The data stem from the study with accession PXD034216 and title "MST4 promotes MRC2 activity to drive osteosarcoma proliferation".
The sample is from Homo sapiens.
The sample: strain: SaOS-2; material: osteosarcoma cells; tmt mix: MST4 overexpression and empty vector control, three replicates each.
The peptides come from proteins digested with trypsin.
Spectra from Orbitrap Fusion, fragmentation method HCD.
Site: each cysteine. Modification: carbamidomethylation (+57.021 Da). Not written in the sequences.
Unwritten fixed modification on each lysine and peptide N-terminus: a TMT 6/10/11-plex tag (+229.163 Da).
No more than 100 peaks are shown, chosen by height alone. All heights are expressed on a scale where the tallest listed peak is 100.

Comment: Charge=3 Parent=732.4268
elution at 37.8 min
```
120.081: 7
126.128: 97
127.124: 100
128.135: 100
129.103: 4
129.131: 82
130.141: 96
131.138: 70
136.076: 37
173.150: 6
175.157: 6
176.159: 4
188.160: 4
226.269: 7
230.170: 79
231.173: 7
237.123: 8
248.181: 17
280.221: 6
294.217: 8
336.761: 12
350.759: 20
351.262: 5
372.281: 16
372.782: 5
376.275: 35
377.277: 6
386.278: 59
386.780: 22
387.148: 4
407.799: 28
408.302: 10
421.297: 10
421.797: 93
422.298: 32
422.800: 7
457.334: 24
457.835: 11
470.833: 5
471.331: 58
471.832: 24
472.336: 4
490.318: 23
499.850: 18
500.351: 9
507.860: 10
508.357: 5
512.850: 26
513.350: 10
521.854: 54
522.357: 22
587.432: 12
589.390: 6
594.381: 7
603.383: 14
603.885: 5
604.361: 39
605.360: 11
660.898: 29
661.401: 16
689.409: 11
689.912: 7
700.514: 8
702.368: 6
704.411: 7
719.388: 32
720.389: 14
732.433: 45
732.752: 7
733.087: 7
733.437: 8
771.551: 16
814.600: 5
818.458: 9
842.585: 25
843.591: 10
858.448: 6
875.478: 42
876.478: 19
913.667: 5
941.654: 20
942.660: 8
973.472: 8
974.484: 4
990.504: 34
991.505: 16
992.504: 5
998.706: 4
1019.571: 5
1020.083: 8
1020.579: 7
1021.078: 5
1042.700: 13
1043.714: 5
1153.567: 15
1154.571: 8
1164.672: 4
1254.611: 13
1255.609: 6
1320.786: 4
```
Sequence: KLAAVTYN[+0.9840]GVDNNK [high, 99%]
Chemical formula: C89[13C]12H166N21[15N]3O29
Calculated mass: 2194.2566 Da
Error: +0.9 ppm
Bonds covered: 13 of 13
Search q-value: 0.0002
Species: Homo sapiens
Annotation:
- reporter ion, 126.128
- reporter ion, 127.124
- reporter ion, 128.135
- reporter ion, 129.131
- reporter ion, 130.141
- reporter ion, 131.138
- imm. Y, 136.076
- tag ion, 230.170
- tag ion iso1, 231.173
- b1 2+, 294.217
- b2 2+, 350.759
- b2 2+ iso1, 351.262
- y1, 376.275
- y1 iso1, 377.277
- b3 2+, 386.278
- b3 2+ iso1, 386.780
- int N[+0.9840]GVD, 387.148
- b4 2+, 421.797
- b4 2+ iso1, 422.298
- b4 2+ iso2, 422.800
- b5 2+, 471.331
- b5 2+ iso1, 471.832
- b5 2+ iso2, 472.336
- y2, 490.318
- b6-H2O 2+, 512.850
- b6-H2O 2+ iso1, 513.350
- b6 2+, 521.854
- b6 2+ iso1, 522.357
- b1, 587.432
- b7-H2O 2+, 594.381
- b7 2+, 603.383
- b7 2+ iso1, 603.885
- y3, 604.361
- y3 iso1, 605.360
- b8 2+, 660.898
- b8 2+ iso1, 661.401
- b9 2+, 689.409
- b9 2+ iso1, 689.912
- b2, 700.514
- y4-NH3, 702.368
- y4, 719.388
- y4 iso1, 720.389
- b3, 771.551
- y5, 818.458
- b4, 842.585
- b4 iso1, 843.591
- y6-NH3, 858.448
- y6, 875.478
- y6 iso1, 876.478
- b5, 941.654
- b5 iso1, 942.660
- y7-NH3, 973.472
- y7, 990.504
- y7 iso1, 991.505
- y7 iso2, 992.504
- b6, 1042.700
- y8, 1153.567
- y8 iso1, 1154.571
- y9, 1254.611
- y9 iso1, 1255.609
- b8, 1320.786